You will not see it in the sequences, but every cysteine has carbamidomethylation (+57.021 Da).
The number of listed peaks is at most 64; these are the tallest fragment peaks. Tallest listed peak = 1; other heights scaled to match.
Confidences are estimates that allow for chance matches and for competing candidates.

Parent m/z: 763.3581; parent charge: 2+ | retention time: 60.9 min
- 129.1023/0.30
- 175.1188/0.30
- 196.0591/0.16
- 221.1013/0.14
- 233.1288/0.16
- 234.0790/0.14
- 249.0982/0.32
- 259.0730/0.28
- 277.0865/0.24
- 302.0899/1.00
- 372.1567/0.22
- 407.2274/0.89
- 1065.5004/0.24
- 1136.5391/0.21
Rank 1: EM(ox)LASEEELAPYK (good, 90%)
Modifications: oxidation on M2 | Mass error: -0.1 ppm | Bond coverage: 4 of 12 | Neutral mass: 1524.702 Da | Stretches of unproven order: E1-M2, S5-A10, P11-K13
What each peak is: 407.23: y3 +PYK | 1065.50: y9 | 1136.54: y10 +A | 277.09: b2 +EM(ox) | 129.10: y1-H2O | 259.07: b2-H2O | 372.16: b3-H2O

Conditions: The sample comes from Arabidopsis thaliana. Atlas of the proteome and phosphoproteome of 30 tissues of Arabidopsis thaliana Col-0, with protein complex profiling by size-exclusion chromatography in leaf, flower and root, and a seed protein chase experiment with cycloheximide or MG132 over 8 to 24 h. Each sample was deeply fractionated offline, so runs are fractions of samples. Sample details: strain: Columbia-0; genotype: wild type. The sample was digested using trypsin. The peptide ions were fragmented by HCD; the mass spectrometer was Q Exactive HF.